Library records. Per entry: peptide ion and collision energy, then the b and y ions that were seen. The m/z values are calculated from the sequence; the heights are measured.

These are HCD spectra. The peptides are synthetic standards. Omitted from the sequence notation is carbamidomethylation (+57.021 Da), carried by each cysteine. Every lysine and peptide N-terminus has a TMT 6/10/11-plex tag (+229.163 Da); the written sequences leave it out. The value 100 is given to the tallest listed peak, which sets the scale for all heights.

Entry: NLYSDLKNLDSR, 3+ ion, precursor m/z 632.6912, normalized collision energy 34
mz:175.119 int:10 = y1
mz:262.151 int:100 = y2
mz:344.213 int:16 = b1
mz:377.178 int:2 = y3
mz:457.297 int:13 = b2
mz:490.262 int:1 = y4
mz:537.827 int:20 = y7++
mz:595.341 int:1 = y8++
mz:604.305 int:3 = y5
mz:620.361 int:7 = b3
mz:638.857 int:2 = y9++
mz:646.884 int:8 = b7++
mz:703.906 int:8 = b8++
mz:707.393 int:3 = b4
mz:720.388 int:3 = y10++
mz:760.448 int:3 = b9++
mz:776.930 int:4 = y11++
mz:817.961 int:50 = b10++
mz:822.419 int:24 = b5
mz:861.477 int:6 = b11++
mz:935.504 int:3 = b6
mz:1074.647 int:1 = y7
mz:1276.706 int:2 = y9
mz:1439.769 int:1 = y10

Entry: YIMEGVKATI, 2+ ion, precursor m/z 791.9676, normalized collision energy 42
mz:393.234 int:100 = b1
mz:506.318 int:49 = b2
mz:637.358 int:24 = b3
mz:640.378 int:12 = b7++
mz:661.445 int:18 = y4
mz:675.896 int:5 = b8++
mz:726.420 int:2 = b9++
mz:760.513 int:2 = y5
mz:766.401 int:25 = b4
mz:817.534 int:14 = y6
mz:823.422 int:27 = b5
mz:922.491 int:16 = b6
mz:946.577 int:7 = y7
mz:1077.618 int:9 = y8
mz:1190.702 int:4 = y9

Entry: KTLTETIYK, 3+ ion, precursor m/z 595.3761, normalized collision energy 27
mz:294.218 int:6 = b1++
mz:344.742 int:11 = b2++
mz:376.276 int:24 = y1
mz:401.284 int:48 = b3++
mz:451.807 int:30 = b4++
mz:516.329 int:64 = b5++
mz:539.339 int:86 = y2
mz:566.853 int:84 = b6++
mz:623.395 int:100 = b7++
mz:652.423 int:21 = y3
mz:704.926 int:17 = b8++
mz:753.471 int:22 = y4
mz:801.560 int:3 = b3
mz:882.513 int:11 = y5
mz:983.561 int:12 = y6
mz:1031.650 int:2 = b5

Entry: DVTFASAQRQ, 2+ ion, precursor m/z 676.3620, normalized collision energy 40
mz:147.076 int:20 = y1
mz:303.178 int:10 = y2
mz:345.197 int:100 = b1
mz:444.266 int:30 = b2
mz:502.273 int:6 = y4
mz:545.313 int:45 = b3
mz:589.305 int:15 = y5
mz:603.327 int:8 = b9++
mz:660.342 int:13 = y6
mz:692.382 int:40 = b4
mz:763.419 int:36 = b5
mz:807.411 int:11 = y7
mz:850.451 int:26 = b6
mz:908.458 int:16 = y8
mz:921.488 int:11 = b7
mz:1007.527 int:29 = y9
mz:1049.547 int:8 = b8

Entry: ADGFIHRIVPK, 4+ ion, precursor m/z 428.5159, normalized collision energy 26
mz:237.168 int:41 = y2++
mz:326.885 int:10 = y6+++
mz:342.861 int:24 = b7+++
mz:364.580 int:6 = y7+++
mz:376.276 int:17 = y1
mz:380.556 int:38 = b8+++
mz:413.578 int:49 = b9+++
mz:416.234 int:16 = b2
mz:421.295 int:9 = y5++
mz:432.610 int:8 = y9+++
mz:435.737 int:2 = b6++
mz:473.256 int:30 = b3
mz:473.328 int:100 = y2
mz:489.824 int:96 = y6++
mz:513.788 int:27 = b7++
mz:546.366 int:37 = y7++
mz:570.330 int:32 = b8++
mz:572.397 int:3 = y3
mz:619.864 int:32 = b9++
mz:620.324 int:49 = b4
mz:685.481 int:1 = y4
mz:733.408 int:6 = b5

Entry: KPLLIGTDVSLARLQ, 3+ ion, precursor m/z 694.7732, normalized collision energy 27
mz:147.076 int:18 = y1
mz:260.160 int:6 = y2
mz:294.218 int:26 = b1++
mz:399.286 int:11 = b3++
mz:416.262 int:6 = y3
mz:455.828 int:70 = b4++
mz:487.299 int:12 = y4
mz:512.370 int:95 = b5++
mz:540.881 int:23 = b6++
mz:587.428 int:16 = b1
mz:591.405 int:19 = b7++
mz:600.383 int:10 = y5
mz:648.918 int:100 = b8++
mz:687.415 int:46 = y6
mz:698.452 int:51 = b9++
mz:699.919 int:17 = y13++
mz:741.968 int:26 = b10++
mz:748.446 int:13 = y14++
mz:786.483 int:38 = y7
mz:798.510 int:12 = b11++
mz:834.029 int:9 = b12++
mz:901.510 int:12 = y8
mz:910.649 int:7 = b4
mz:1002.558 int:10 = y9
mz:1059.579 int:43 = y10
mz:1172.663 int:17 = y11
mz:1285.747 int:7 = y12

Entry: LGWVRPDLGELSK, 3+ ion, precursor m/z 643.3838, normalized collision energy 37
mz:343.254 int:12 = b1
mz:376.276 int:13 = y1
mz:400.276 int:6 = b2
mz:421.266 int:23 = b5++
mz:463.308 int:27 = y2
mz:469.792 int:2 = b6++
mz:527.306 int:100 = b7++
mz:544.313 int:4 = y8++
mz:576.392 int:23 = y3
mz:583.848 int:5 = b8++
mz:586.355 int:18 = b3
mz:612.359 int:2 = b9++
mz:622.364 int:2 = y9++
mz:671.898 int:3 = y10++
mz:676.880 int:18 = b10++
mz:685.423 int:12 = b4
mz:705.434 int:6 = y4
mz:733.422 int:5 = b11++
mz:762.456 int:25 = y5
mz:764.938 int:4 = y11++
mz:776.938 int:5 = b12++
mz:793.449 int:28 = y12++
mz:841.525 int:4 = b5
mz:875.540 int:42 = y6
mz:990.567 int:3 = y7
mz:1053.604 int:5 = b7
mz:1087.620 int:20 = y8
mz:1352.752 int:3 = b10
mz:1465.836 int:1 = b11

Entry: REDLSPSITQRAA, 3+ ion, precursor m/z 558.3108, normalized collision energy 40
mz:161.092 int:2 = y2
mz:193.639 int:3 = b1++
mz:258.161 int:4 = b2++
mz:315.674 int:100 = b3++
mz:317.193 int:2 = y3
mz:372.216 int:6 = b4++
mz:386.271 int:2 = b1
mz:415.732 int:12 = b5++
mz:422.238 int:4 = y8++
mz:445.252 int:5 = y4
mz:464.258 int:2 = b6++
mz:507.775 int:13 = b7++
mz:515.314 int:1 = b2
mz:546.299 int:18 = y5
mz:564.317 int:5 = b8++
mz:614.840 int:2 = b9++
mz:630.341 int:7 = b3
mz:659.383 int:9 = y6
mz:678.870 int:2 = b10++
mz:743.425 int:2 = b4
mz:746.416 int:16 = y7
mz:830.457 int:3 = b5
mz:843.468 int:17 = y8
mz:930.500 int:4 = y9
mz:1014.542 int:2 = b7
mz:1043.584 int:7 = y10

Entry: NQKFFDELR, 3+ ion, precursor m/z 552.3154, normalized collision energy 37
mz:175.119 int:43 = y1
mz:288.203 int:72 = y2
mz:344.213 int:9 = b1
mz:415.268 int:17 = b3++
mz:417.246 int:37 = y3
mz:472.272 int:5 = b2
mz:488.803 int:14 = b4++
mz:532.273 int:3 = y4
mz:562.337 int:11 = b5++
mz:592.337 int:3 = y7++
mz:619.850 int:100 = b6++
mz:656.367 int:5 = y8++
mz:679.341 int:6 = y5
mz:684.372 int:64 = b7++
mz:740.914 int:19 = b8++
mz:826.409 int:6 = y6

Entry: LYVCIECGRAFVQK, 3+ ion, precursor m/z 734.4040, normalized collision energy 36
mz:252.671 int:3 = y2++
mz:343.254 int:79 = b1
mz:376.276 int:90 = y1
mz:504.334 int:47 = y2
mz:506.318 int:44 = b2
mz:517.819 int:6 = y7++
mz:597.834 int:56 = y8++
mz:603.403 int:33 = y3
mz:605.386 int:37 = b3
mz:662.356 int:10 = y9++
mz:690.852 int:23 = b9++
mz:718.898 int:15 = y10++
mz:750.471 int:31 = y4
mz:765.417 int:39 = b4
mz:798.913 int:35 = y11++
mz:799.905 int:12 = b11++
mz:821.508 int:39 = y5
mz:848.447 int:54 = y12++
mz:849.439 int:21 = b12++
mz:878.501 int:27 = b5
mz:913.468 int:14 = b13++
mz:929.979 int:100 = y13++
mz:1007.543 int:54 = b6
mz:1167.574 int:10 = b7
mz:1194.661 int:7 = y8
mz:1323.704 int:7 = y9

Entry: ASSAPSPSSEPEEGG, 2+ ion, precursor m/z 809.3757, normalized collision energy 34
mz:133.061 int:8 = y2
mz:262.103 int:13 = y3
mz:301.207 int:6 = b1
mz:388.239 int:8 = b2
mz:391.146 int:5 = y4
mz:475.271 int:26 = b3
mz:488.199 int:100 = y5
mz:546.308 int:86 = b4
mz:643.361 int:4 = b5
mz:730.393 int:71 = b6
mz:888.358 int:8 = y9
mz:914.478 int:14 = b8
mz:1001.510 int:14 = b9
mz:1072.443 int:3 = y11
mz:1130.553 int:79 = b10
mz:1356.648 int:4 = b12

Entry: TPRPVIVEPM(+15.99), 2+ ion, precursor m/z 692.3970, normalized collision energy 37
mz:166.053 int:31 = y1
mz:263.106 int:71 = y2
mz:331.218 int:17 = b1
mz:390.750 int:9 = b5++
mz:447.292 int:18 = b6++
mz:496.826 int:29 = b7++
mz:561.348 int:100 = b8++
mz:584.372 int:8 = b3
mz:609.874 int:18 = b9++
mz:780.493 int:5 = b5
mz:893.577 int:14 = b6
mz:992.645 int:15 = b7
mz:1053.576 int:3 = y9
mz:1121.688 int:51 = b8

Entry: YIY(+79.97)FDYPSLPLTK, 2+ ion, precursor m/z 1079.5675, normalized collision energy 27
mz:376.276 int:36 = y1
mz:393.234 int:28 = b1
mz:477.323 int:14 = y2
mz:506.318 int:21 = b2
mz:687.460 int:100 = y4
mz:749.347 int:19 = b3
mz:800.544 int:13 = y5
mz:896.416 int:10 = b4
mz:984.629 int:68 = y7
mz:1011.443 int:90 = b5
mz:1147.692 int:77 = y8
mz:1174.506 int:52 = b6
mz:1409.788 int:10 = y10
mz:1471.675 int:19 = b9
mz:1652.817 int:11 = y11